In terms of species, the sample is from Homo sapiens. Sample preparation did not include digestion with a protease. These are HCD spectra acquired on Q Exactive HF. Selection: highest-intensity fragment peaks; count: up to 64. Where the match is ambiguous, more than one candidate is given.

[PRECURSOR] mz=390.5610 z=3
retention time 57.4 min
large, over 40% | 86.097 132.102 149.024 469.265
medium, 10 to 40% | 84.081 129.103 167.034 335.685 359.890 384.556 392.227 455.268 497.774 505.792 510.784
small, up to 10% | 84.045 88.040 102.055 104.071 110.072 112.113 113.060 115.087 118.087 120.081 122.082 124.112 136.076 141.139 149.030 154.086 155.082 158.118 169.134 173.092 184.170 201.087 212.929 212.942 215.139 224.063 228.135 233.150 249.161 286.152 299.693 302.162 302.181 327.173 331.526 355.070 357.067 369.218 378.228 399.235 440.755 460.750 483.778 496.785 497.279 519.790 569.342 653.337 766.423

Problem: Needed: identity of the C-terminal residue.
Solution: L/I = leucine or isoleucine.

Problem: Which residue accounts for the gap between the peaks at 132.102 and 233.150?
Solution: The spacing of 101.048 matches threonine (T), whose residue mass is 101.048.

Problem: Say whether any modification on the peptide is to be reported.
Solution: No, none to report.

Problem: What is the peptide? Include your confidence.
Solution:
1. REIRDIPGTL	0.99

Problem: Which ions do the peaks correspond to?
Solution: y1 132.102; y2 233.150; b2 286.152; b3 399.235; b5(2+) 335.685; b6(2+) 392.227; b7(2+) 440.755; b8(2+) 469.265; b9(2+) 519.790; y2-18 215.139; y4-18 369.218; b5-17 653.337; b5-17(2+) 327.173; b6-17 766.423; b8-17(2+) 460.750; b9-18(2+) 510.784; precursor-18(3+) 384.556; internal PG 155.082; imm(E-18) 84.045; imm(L/I) 86.097; imm(D) 88.040; imm(E) 102.055

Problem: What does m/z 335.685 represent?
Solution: Assignment for m/z 335.685: b5(2+), i.e. the first 5 residues (REIRD), charge 2+.

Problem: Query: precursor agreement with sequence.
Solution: Referenced to the computed m/z of 390.5594, the error is +4.1 ppm.